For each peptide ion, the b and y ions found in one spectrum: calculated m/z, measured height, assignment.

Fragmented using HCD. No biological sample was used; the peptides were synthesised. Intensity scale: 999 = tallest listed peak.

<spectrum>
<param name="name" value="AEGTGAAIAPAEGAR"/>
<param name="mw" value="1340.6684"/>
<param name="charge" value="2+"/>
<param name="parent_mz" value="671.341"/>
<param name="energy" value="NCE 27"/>
<data>
  <ion mass="175.119" ab="16" label="y1"/>
  <ion mass="201.087" ab="101" label="b2"/>
  <ion mass="246.156" ab="4" label="y2"/>
  <ion mass="258.108" ab="56" label="b3"/>
  <ion mass="303.178" ab="45" label="y3"/>
  <ion mass="336.177" ab="2" label="y7^2"/>
  <ion mass="359.156" ab="71" label="b4"/>
  <ion mass="392.719" ab="2" label="y8^2"/>
  <ion mass="416.178" ab="38" label="b5"/>
  <ion mass="428.238" ab="3" label="y9^2"/>
  <ion mass="432.220" ab="11" label="y4"/>
  <ion mass="463.756" ab="2" label="y10^2"/>
  <ion mass="487.215" ab="78" label="b6"/>
  <ion mass="492.267" ab="2" label="y11^2"/>
  <ion mass="503.257" ab="11" label="y5"/>
  <ion mass="542.791" ab="8" label="y12^2"/>
  <ion mass="558.252" ab="105" label="b7"/>
  <ion mass="571.302" ab="22" label="y13^2"/>
  <ion mass="600.310" ab="502" label="y6"/>
  <ion mass="635.823" ab="8" label="y14^2"/>
  <ion mass="671.336" ab="999" label="b8"/>
  <ion mass="671.347" ab="999" label="y7"/>
  <ion mass="742.373" ab="37" label="b9"/>
  <ion mass="784.431" ab="346" label="y8"/>
  <ion mass="839.426" ab="1" label="b10"/>
  <ion mass="855.468" ab="296" label="y9"/>
  <ion mass="926.505" ab="84" label="y10"/>
  <ion mass="983.527" ab="160" label="y11"/>
  <ion mass="1039.505" ab="1" label="b12"/>
  <ion mass="1084.575" ab="13" label="y12"/>
  <ion mass="1141.596" ab="40" label="y13"/>
</data>
</spectrum>

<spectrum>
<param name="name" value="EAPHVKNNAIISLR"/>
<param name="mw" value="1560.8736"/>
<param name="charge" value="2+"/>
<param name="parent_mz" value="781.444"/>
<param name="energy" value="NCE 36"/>
<data>
  <ion mass="175.119" ab="305" label="y1"/>
  <ion mass="201.087" ab="50" label="b2"/>
  <ion mass="288.203" ab="28" label="y2"/>
  <ion mass="375.235" ab="57" label="y3"/>
  <ion mass="435.199" ab="226" label="b4"/>
  <ion mass="488.319" ab="46" label="y4"/>
  <ion mass="534.267" ab="87" label="b5"/>
  <ion mass="564.348" ab="50" label="y10^2"/>
  <ion mass="601.403" ab="54" label="y5"/>
  <ion mass="632.878" ab="215" label="y11^2"/>
  <ion mass="672.440" ab="55" label="y6"/>
  <ion mass="681.404" ab="416" label="y12^2"/>
  <ion mass="786.483" ab="110" label="y7"/>
  <ion mass="900.526" ab="514" label="y8"/>
  <ion mass="1028.621" ab="999" label="y9"/>
  <ion mass="1127.690" ab="573" label="y10"/>
  <ion mass="1264.748" ab="155" label="y11"/>
  <ion mass="1361.801" ab="34" label="y12"/>
</data>
</spectrum>

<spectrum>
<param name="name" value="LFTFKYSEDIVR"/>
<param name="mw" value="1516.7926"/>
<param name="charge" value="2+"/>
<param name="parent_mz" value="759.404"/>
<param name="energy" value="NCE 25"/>
<data>
  <ion mass="175.119" ab="124" label="y1"/>
  <ion mass="261.160" ab="243" label="b2"/>
  <ion mass="274.187" ab="38" label="y2"/>
  <ion mass="362.207" ab="294" label="b3"/>
  <ion mass="387.271" ab="230" label="y3"/>
  <ion mass="502.298" ab="78" label="y4"/>
  <ion mass="505.269" ab="132" label="y8^2"/>
  <ion mass="509.276" ab="52" label="b4"/>
  <ion mass="578.803" ab="212" label="y9^2"/>
  <ion mass="629.327" ab="791" label="y10^2"/>
  <ion mass="631.341" ab="66" label="y5"/>
  <ion mass="637.371" ab="76" label="b5"/>
  <ion mass="702.862" ab="281" label="y11^2"/>
  <ion mass="718.373" ab="402" label="y6"/>
  <ion mass="800.434" ab="175" label="b6"/>
  <ion mass="881.436" ab="999" label="y7"/>
  <ion mass="887.466" ab="40" label="b7"/>
  <ion mass="1009.531" ab="354" label="y8"/>
  <ion mass="1016.509" ab="41" label="b8"/>
  <ion mass="1131.536" ab="99" label="b9"/>
  <ion mass="1156.600" ab="203" label="y9"/>
  <ion mass="1244.620" ab="29" label="b10"/>
  <ion mass="1257.647" ab="200" label="y10"/>
  <ion mass="1343.688" ab="44" label="b11"/>
</data>
</spectrum>

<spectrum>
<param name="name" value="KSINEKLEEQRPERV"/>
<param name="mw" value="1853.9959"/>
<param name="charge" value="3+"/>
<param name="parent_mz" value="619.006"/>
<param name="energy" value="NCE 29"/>
<data>
  <ion mass="118.086" ab="10" label="y1"/>
  <ion mass="216.134" ab="50" label="b2"/>
  <ion mass="274.187" ab="43" label="y2"/>
  <ion mass="329.218" ab="44" label="b3"/>
  <ion mass="392.725" ab="377" label="y6^2"/>
  <ion mass="457.246" ab="145" label="y7^2"/>
  <ion mass="500.283" ab="63" label="y4"/>
  <ion mass="521.767" ab="29" label="y8^2"/>
  <ion mass="572.304" ab="41" label="b5"/>
  <ion mass="578.309" ab="155" label="y9^2"/>
  <ion mass="600.317" ab="13" label="b10^2"/>
  <ion mass="642.357" ab="231" label="y10^2"/>
  <ion mass="678.367" ab="42" label="b11^2"/>
  <ion mass="700.399" ab="17" label="b6"/>
  <ion mass="706.878" ab="190" label="y11^2"/>
  <ion mass="763.900" ab="455" label="y12^2"/>
  <ion mass="784.442" ab="31" label="y6"/>
  <ion mass="791.415" ab="24" label="b13^2"/>
  <ion mass="820.442" ab="360" label="y13^2"/>
  <ion mass="863.958" ab="999" label="y14^2"/>
  <ion mass="942.525" ab="31" label="b8"/>
  <ion mass="1071.568" ab="47" label="b9"/>
</data>
</spectrum>

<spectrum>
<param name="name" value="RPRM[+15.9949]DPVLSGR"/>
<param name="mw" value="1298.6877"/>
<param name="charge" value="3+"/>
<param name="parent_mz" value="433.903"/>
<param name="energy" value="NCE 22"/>
<data>
  <ion mass="175.119" ab="2" label="y1"/>
  <ion mass="205.635" ab="2" label="b3^2"/>
  <ion mass="254.161" ab="1" label="b2"/>
  <ion mass="279.152" ab="1" label="b4^2"/>
  <ion mass="314.692" ab="2" label="y6^2"/>
  <ion mass="319.172" ab="3" label="y3"/>
  <ion mass="336.666" ab="999" label="b5^2"/>
  <ion mass="432.257" ab="9" label="y4"/>
  <ion mass="491.269" ab="1" label="b8^2"/>
  <ion mass="523.774" ab="1" label="y9^2"/>
  <ion mass="531.325" ab="1" label="y5"/>
  <ion mass="534.785" ab="2" label="b9^2"/>
  <ion mass="563.295" ab="4" label="b10^2"/>
  <ion mass="572.301" ab="7" label="y10^2"/>
  <ion mass="628.378" ab="390" label="y6"/>
  <ion mass="672.325" ab="1" label="b5"/>
  <ion mass="743.405" ab="1" label="y7"/>
</data>
</spectrum>

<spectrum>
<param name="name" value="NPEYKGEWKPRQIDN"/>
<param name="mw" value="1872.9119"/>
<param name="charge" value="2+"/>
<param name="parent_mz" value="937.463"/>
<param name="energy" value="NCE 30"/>
<data>
  <ion mass="212.103" ab="999" label="b2"/>
  <ion mass="341.146" ab="984" label="b3"/>
  <ion mass="693.352" ab="345" label="b11^2"/>
  <ion mass="742.384" ab="874" label="y6"/>
  <ion mass="818.368" ab="188" label="b7"/>
  <ion mass="870.479" ab="313" label="y7"/>
  <ion mass="880.442" ab="205" label="y14^2"/>
</data>
</spectrum>